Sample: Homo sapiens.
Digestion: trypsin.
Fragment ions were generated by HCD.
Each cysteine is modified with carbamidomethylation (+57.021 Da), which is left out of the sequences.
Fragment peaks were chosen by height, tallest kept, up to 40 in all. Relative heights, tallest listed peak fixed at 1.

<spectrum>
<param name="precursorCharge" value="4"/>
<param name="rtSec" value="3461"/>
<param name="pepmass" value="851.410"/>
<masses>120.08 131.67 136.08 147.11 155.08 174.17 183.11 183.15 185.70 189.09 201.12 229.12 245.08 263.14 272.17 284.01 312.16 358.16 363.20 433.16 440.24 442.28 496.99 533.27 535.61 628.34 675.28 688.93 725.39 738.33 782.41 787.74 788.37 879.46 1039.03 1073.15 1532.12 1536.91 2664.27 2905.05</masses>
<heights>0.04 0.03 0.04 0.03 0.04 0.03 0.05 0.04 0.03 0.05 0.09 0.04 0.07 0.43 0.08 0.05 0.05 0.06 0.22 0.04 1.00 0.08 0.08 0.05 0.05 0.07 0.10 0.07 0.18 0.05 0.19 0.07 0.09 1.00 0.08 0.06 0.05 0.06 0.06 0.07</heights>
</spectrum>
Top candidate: STDELEIIDEYIKENGFGLDGGQPGPGEGLPR
Probability: 90%
Close rivals: none close
Backbone bonds with an ion: 10 of 31
Order not fixed by the main ion series: S1-T2, D3-E4, L5-E6, I8-Q23, G27-E28, G29-L30, P31-R32
Peak assignments: y2 = 272.17; y4 = 442.28; y6 = 628.34; y7 = 725.39; y7^2 = 363.20; y8 = 782.41; y9 = 879.46; y9^2 = 440.24; b2 = 189.09; b4 = 433.16; b6 = 675.28; b7 = 788.37; y21-H2O^2 = 1039.03; int PG = 155.08; int ID-CO = 201.12; int ID = 229.12; int DE = 245.08; int DEL = 358.16; Imm-F = 120.08; Imm-Y = 136.08